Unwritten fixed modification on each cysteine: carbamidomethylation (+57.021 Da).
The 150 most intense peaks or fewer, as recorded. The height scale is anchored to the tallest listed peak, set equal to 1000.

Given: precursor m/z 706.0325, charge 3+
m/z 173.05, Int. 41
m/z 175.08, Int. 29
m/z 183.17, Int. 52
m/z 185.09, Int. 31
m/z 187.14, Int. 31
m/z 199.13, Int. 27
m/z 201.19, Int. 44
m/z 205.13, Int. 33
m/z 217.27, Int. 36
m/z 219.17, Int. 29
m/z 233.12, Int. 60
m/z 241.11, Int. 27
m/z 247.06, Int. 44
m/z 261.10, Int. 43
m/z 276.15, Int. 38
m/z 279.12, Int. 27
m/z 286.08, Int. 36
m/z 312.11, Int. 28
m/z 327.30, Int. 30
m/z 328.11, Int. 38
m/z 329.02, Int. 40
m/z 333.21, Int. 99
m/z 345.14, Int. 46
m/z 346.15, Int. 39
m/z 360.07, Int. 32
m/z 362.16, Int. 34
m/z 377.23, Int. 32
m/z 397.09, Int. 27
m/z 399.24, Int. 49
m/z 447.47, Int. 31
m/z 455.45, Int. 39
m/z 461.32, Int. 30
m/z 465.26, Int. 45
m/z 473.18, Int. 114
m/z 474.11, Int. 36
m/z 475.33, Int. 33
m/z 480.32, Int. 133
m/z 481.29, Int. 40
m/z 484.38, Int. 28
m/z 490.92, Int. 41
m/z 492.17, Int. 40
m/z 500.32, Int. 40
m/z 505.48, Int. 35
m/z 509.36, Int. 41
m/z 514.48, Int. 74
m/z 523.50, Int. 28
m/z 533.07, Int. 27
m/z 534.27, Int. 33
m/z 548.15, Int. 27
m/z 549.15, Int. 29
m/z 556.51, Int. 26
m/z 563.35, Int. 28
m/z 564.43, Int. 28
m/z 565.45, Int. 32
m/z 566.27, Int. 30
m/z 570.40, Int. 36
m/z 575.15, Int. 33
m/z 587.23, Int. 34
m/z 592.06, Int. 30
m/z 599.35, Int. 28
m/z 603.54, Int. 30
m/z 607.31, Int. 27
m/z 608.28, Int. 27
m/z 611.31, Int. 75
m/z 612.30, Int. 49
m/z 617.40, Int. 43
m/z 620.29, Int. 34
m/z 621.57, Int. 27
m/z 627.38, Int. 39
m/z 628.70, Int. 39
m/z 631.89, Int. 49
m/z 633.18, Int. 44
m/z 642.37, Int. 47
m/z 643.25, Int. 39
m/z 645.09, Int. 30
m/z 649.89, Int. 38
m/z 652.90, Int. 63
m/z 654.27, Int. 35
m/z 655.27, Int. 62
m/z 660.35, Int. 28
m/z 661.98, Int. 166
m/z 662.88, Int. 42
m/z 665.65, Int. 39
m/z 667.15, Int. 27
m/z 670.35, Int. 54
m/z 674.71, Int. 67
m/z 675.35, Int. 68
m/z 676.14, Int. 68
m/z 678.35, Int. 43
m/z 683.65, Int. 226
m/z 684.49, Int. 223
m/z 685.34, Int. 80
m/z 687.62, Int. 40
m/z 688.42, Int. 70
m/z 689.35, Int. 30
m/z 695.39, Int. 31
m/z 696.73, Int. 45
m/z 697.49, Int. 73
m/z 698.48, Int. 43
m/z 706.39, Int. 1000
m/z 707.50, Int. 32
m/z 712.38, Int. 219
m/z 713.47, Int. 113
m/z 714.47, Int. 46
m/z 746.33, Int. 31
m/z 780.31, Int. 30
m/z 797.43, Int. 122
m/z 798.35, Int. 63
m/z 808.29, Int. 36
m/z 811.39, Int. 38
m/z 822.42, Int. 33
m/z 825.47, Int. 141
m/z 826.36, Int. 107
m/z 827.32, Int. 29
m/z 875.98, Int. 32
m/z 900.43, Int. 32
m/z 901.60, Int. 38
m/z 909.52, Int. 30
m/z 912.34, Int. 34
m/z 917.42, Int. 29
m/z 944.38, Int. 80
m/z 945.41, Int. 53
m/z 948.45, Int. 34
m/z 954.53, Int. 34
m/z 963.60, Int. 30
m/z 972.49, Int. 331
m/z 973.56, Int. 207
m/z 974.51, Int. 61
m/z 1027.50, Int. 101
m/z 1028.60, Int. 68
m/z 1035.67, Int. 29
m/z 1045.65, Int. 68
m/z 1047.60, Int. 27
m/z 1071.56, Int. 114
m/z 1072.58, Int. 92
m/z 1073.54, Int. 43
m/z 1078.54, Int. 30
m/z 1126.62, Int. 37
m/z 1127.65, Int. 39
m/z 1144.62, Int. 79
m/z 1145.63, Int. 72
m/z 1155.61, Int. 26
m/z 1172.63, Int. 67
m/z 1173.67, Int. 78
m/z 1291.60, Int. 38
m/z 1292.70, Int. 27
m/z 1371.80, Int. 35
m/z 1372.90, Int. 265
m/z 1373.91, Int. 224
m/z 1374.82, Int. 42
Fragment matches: 276.15 = y(2); 333.21 = y(3); 480.32 = y(4); 611.31 = y(5); 712.38 = y(6); 825.47 = y(7); 972.49 = y(8); 1071.56 = y(9); 1172.63 = y(10); 660.35 = y(11)++; 822.42 = y(14)++; 570.40 = b(6); 797.43 = b(8); 1045.65 = b(10); 523.50 = b(10)++; 1144.62 = b(11); 1291.60 = b(12); 954.53 = y(8)-H2O; 1155.61 = y(10)-NH3; 1027.50 = b(10)-H2O; 473.18 = b(5) or b(9)++; 481.29 = y(4) 13C; 713.47 = y(6) 13C; 798.35 = b(8) 13C; 973.56 = y(8) 13C; 1028.60 = b(10)-H2O 13C; 1072.58 = y(9) 13C; 1145.63 = b(11) 13C; 1292.70 = b(12) 13C
Best match: KEASGPINFTVFLTMFGEK (0.99)
Formula: C98H150N22O28S | Precursor error: +2.2 ppm | Cleavages seen: 12 of 18 | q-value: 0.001 | Measured neutral mass: 2115.076 Da | Order not shown by the fragments: K1-G5, I7-N8, E18-K19

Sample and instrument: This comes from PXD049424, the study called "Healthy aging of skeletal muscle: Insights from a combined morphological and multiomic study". Species sampled: Homo sapiens. Experimental condition: material: skeletal muscle biopsy; clinical group: healthy (no neuromuscular disorder); extract: whole tissue protein lysate, tryptic digest. Digestion: trypsin. The measurements used Orbitrap Fusion Lumos as the mass spectrometer and HCD for fragmentation. Fragment m/z values are accurate only to about 0.5.